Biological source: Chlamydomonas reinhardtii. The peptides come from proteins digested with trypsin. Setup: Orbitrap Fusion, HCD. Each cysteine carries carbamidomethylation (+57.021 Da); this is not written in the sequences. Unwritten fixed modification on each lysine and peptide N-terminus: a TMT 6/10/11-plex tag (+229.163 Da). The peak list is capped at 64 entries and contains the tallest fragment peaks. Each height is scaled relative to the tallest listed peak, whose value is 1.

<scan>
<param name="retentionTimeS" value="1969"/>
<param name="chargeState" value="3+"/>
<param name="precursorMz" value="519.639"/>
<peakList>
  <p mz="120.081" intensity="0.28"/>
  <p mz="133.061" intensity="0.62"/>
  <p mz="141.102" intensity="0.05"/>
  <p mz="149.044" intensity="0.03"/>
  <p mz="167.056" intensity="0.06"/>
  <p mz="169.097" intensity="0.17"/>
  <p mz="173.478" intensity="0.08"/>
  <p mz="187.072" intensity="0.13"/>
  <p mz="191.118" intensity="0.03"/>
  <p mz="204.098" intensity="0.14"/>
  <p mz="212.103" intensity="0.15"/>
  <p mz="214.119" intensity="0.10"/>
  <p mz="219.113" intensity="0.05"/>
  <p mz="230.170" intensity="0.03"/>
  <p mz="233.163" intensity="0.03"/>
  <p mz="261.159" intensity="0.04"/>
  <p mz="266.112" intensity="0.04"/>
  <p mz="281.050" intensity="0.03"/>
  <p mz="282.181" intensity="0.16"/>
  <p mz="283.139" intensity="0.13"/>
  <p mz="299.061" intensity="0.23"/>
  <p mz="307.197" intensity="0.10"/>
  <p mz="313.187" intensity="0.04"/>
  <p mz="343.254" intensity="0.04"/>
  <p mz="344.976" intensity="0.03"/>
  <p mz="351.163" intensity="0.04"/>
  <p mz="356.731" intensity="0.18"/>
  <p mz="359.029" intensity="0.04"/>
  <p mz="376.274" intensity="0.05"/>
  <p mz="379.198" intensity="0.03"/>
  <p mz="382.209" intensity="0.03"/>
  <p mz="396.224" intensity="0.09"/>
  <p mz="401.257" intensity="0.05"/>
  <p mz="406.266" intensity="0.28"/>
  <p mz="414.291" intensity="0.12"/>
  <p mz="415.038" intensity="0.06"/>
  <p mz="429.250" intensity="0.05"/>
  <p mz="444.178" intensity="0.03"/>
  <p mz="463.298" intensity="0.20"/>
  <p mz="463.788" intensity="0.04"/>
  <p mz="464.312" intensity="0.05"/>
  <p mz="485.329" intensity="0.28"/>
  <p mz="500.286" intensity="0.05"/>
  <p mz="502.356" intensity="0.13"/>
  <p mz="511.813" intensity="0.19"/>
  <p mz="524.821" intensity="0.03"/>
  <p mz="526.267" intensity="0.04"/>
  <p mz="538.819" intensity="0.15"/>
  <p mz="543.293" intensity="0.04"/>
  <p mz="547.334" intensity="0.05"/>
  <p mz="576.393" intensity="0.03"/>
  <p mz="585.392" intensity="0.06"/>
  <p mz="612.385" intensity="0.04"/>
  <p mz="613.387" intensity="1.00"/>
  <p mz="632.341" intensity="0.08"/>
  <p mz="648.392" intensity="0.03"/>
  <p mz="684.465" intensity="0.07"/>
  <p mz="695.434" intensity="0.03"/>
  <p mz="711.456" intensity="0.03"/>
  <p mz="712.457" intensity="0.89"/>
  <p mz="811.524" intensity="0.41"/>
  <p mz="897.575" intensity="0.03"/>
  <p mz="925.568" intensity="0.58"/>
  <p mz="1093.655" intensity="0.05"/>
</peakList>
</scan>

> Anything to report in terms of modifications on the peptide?
No reportable modification.

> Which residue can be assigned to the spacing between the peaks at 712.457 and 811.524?
Taking the difference yields 99.067, in agreement with valine (V), residue mass 99.068.

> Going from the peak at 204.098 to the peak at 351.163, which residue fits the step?
A difference of 147.065 is observed; it matches phenylalanine (F), residue mass 147.068.

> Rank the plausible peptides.
LAAQVVNPALFAN
Match confidence: 0.99
Other candidates: -

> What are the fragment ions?
120.081 is imm. F, 133.061 is y1, 141.102 is int. PA-28, 169.097 is int. PA, 187.072 is y2-17, 191.118 is int. FA-28, 204.098 is y2, 212.103 is int. NP, 214.119 is int. VN, 219.113 is int. FA, 230.170 is tag ion, 233.163 is int. LF-28, 261.159 is int. LF, 282.181 is int. PAL, 283.139 is int. NPA, 313.187 is int. VVN, 343.254 is b1, 351.163 is y3, 382.209 is int. VNPA, 396.224 is int. NPAL, 414.291 is b2, 429.250 is int. PALF, 485.329 is b3, 500.286 is int. PALFA, 585.392 is a4, 613.387 is b4, 632.341 is y6, 684.465 is a5, 695.434 is b5-17, 712.457 is b5, 811.524 is b6, 897.575 is a7, 925.568 is b7, 1093.655 is b9

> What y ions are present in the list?
y1, y2, y3 and y6.